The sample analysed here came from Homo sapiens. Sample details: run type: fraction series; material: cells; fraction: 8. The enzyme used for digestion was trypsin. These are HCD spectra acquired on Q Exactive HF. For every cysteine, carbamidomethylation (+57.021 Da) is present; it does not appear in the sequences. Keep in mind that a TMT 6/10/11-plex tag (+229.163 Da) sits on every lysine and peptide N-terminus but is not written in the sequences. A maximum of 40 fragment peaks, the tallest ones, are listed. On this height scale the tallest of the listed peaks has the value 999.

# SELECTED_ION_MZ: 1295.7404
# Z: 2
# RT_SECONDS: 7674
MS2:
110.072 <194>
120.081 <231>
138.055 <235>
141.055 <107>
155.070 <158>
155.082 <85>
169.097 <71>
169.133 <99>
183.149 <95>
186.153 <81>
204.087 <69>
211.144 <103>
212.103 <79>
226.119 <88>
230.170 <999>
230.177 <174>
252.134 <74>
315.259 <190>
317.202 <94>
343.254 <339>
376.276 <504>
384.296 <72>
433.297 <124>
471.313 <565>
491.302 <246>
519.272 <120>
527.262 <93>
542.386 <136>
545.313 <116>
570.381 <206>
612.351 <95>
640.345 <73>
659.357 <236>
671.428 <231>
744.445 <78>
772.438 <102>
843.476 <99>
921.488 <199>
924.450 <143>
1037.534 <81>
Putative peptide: IQVTPPGFQLVFLPFADDK (90%)
Modified residues: only the fixed ones; Molecular formula: C119[13C]8H194N24[15N]2O31; Calculated mass: 2589.4612 Da; Mass error: +1.9 ppm; Intensity explained: 65%; Cleavages seen: 7 of 18; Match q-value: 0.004; Protein match: X-ray repair cross-complementing protein 6 (XRCC6, P12956); Location: 425-443; Taxon: Homo sapiens
Ions assigned: {"y1": 376.276, "y2": 491.302, "y6": 921.488, "b1": 343.254, "b2": 471.313, "b3": 570.381, "b4": 671.428, "y4-H2O": 659.357, "a1": 315.259, "a3": 542.386, "internal PG": 155.082, "internal LP-CO": 183.149, "internal LP": 211.144, "internal PPG": 252.134, "internal PPGFQ": 527.262, "internal PPGFQL": 640.345, "imm(F)": 120.081, "whole tag": 230.170}